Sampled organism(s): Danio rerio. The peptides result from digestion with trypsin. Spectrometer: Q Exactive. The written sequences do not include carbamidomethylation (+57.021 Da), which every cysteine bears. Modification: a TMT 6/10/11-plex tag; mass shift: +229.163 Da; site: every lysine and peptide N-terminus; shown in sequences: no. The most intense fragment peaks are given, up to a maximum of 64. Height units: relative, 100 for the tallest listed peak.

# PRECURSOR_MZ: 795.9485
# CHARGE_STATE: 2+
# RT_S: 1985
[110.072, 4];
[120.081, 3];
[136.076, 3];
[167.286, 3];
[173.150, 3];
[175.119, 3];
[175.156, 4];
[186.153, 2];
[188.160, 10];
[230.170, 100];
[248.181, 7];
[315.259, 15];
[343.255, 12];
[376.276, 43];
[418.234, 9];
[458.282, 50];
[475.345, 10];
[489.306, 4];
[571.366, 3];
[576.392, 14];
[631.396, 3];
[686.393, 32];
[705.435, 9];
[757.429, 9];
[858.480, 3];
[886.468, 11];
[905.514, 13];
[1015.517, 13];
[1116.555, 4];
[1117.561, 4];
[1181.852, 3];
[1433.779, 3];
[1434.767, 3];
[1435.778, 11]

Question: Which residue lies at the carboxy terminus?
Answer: Lysine [K].

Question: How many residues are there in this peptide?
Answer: 10 residues.

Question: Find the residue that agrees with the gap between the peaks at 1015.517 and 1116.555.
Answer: Difference 101.038, in line with threonine (T) (residue mass 101.048).

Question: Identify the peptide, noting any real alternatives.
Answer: IDIDAEETVK
P(correct): 99%

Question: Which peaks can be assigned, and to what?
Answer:
| m/z | ion |
|---|---|
| 376.276 | y1 |
| 475.345 | y2 |
| 576.392 | y3 |
| 705.435 | y4 |
| 905.514 | y6 |
| 343.255 | b1 |
| 458.282 | b2 |
| 571.366 | b3 |
| 686.393 | b4 |
| 757.429 | b5 |
| 886.468 | b6 |
| 1015.517 | b7 |
| 1116.555 | b8 |
| 315.259 | a1 |
| 858.480 | a6 |
| 230.170 | whole tag |
| 1117.561 | b8 isotope |

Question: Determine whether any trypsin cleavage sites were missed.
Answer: Count: 0.